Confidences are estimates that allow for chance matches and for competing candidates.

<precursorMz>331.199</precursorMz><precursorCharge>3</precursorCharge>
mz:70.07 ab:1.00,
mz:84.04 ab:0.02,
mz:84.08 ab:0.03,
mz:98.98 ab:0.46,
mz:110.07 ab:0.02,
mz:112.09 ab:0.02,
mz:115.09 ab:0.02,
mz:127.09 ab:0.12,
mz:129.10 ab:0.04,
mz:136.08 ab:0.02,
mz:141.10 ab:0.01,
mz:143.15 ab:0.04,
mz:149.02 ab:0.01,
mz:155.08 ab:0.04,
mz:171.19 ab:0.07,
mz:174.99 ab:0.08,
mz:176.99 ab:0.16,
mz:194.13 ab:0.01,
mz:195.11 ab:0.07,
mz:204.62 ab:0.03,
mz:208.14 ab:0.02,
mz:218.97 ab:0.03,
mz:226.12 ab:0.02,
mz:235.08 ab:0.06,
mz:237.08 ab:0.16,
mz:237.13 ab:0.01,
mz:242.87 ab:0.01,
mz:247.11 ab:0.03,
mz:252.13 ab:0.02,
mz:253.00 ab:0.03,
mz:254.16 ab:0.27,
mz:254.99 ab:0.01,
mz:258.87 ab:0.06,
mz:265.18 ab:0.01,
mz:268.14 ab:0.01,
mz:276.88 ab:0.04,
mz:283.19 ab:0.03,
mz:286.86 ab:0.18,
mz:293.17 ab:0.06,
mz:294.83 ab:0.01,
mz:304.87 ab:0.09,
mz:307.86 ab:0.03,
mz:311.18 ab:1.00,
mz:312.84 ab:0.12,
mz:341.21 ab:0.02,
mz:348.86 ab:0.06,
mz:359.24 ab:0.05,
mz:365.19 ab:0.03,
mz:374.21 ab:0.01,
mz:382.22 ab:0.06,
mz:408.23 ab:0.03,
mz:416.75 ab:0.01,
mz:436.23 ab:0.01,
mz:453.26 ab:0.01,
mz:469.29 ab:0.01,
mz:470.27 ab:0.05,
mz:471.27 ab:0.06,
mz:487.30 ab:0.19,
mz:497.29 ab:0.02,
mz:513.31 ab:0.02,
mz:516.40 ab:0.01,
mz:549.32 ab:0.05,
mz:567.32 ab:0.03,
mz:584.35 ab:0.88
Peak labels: 311.18 is b3; 70.07 is imm P; 584.35 is y5; 254.16 is b2; 487.30 is y4; 127.09 is int. PG-CO; 195.11 is int. PP; 293.17 is b3-H2O; 382.22 is int. PQR; 359.24 is y3; 470.27 is y4-NH3; 155.08 is int. PG; 567.32 is y5-NH3; 283.19 is a3; 408.23 is b4; 204.62 is b4++; 112.09 is imm R-NH3; 226.12 is int. PQ; 252.13 is int. PGP; 341.21 is y6++; 84.04 is imm Q-NH3; 469.29 is y4-H2O; 453.26 is int. PQRA; 237.13 is b2-NH3
Leading candidate: RPGPPQRAL (prob. 99%)
PTMs: none
Chemical formula: C43H74N16O11
Intensity explained: 65%
Bond coverage: 5 of 8
Protein match: Disintegrin and metalloproteinase domain-containing protein 15 (ADAM15, Q13444)
Protein positions: 745-753

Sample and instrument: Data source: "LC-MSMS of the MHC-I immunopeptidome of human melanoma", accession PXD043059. Organism: Homo sapiens. Digestion protocol: none (no protease). Measurements were performed with orbitrap as the instrument.